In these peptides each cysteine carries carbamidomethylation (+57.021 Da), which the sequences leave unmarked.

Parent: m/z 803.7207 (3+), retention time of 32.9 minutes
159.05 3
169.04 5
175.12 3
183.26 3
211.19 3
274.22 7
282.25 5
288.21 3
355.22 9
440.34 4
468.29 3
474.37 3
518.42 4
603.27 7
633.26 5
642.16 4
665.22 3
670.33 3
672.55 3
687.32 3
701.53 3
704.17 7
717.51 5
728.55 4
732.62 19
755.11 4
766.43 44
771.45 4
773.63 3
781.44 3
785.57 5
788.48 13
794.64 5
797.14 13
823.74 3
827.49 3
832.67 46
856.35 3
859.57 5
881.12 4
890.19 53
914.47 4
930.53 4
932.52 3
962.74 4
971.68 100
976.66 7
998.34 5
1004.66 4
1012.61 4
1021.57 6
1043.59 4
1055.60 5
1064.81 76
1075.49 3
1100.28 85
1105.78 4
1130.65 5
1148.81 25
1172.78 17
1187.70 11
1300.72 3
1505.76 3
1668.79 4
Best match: IPAWYDAEGN[Deamidated]VYVGRNEAEVR
Est. probability: 75%
Lower-ranked matches: IPAWYDAEGNVYVGRN[Deamidated]EAEVR (15%)
Measured neutral mass: 2408.140 Da
Identified fragments, taking the likeliest candidate:
159.05 3 Imm-W
169.04 5 n/a
175.12 3 y1
183.26 3 a2
211.19 3 b2
274.22 7 y2
282.25 5 b3
288.21 3 n/a
355.22 9 n/a
440.34 4 n/a
468.29 3 b4
474.37 3 y4
518.42 4 n/a
603.27 7 y5
633.26 5 n/a
642.16 4 n/a
665.22 3 n/a
670.33 3 n/a
672.55 3 n/a
687.32 3 n/a
701.53 3 n/a
704.17 7 n/a
717.51 5 y6
728.55 4 n/a
732.62 19 y13(2+)
755.11 4 n/a
766.43 44 y20(3+)
771.45 4 n/a
773.63 3 n/a
781.44 3 n/a
785.57 5 n/a
788.48 13 n/a
794.64 5 n/a
797.14 13 y14(2+)
823.74 3 n/a
827.49 3 n/a
832.67 46 y15(2+)
856.35 3 y7-17
859.57 5 n/a
881.12 4 n/a
890.19 53 y16(2+)
914.47 4 n/a
930.53 4 y8
932.52 3 n/a
962.74 4 n/a
971.68 100 y17(2+)
976.66 7 n/a
998.34 5 n/a
1004.66 4 n/a
1012.61 4 y9-17
1021.57 6 n/a
1043.59 4 n/a
1055.60 5 n/a
1064.81 76 y18(2+)
1075.49 3 n/a
1100.28 85 y19(2+)
1105.78 4 n/a
1130.65 5 n/a
1148.81 25 y20(2+)
1172.78 17 n/a
1187.70 11 n/a
1300.72 3 n/a
1505.76 3 n/a
1668.79 4 n/a

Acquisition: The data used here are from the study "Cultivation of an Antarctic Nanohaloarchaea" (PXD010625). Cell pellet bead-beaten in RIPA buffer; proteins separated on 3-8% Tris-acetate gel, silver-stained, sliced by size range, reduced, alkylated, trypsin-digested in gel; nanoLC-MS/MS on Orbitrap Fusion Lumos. Experimental condition: run type: fraction series; organism: Candidatus Nanohaloarchaeum antarcticus with Halorubrum lacusprofundi (enrichment co-culture); material: cells (whole cell protein extract); extract: SDS-PAGE gel slice, in-gel trypsin digest; fraction: gel slice 95-175 kDa. Protease used: trypsin. The measurements were made on Orbitrap Fusion Lumos. Fragments were measured at unit resolution, so match them within 0.5 m/z.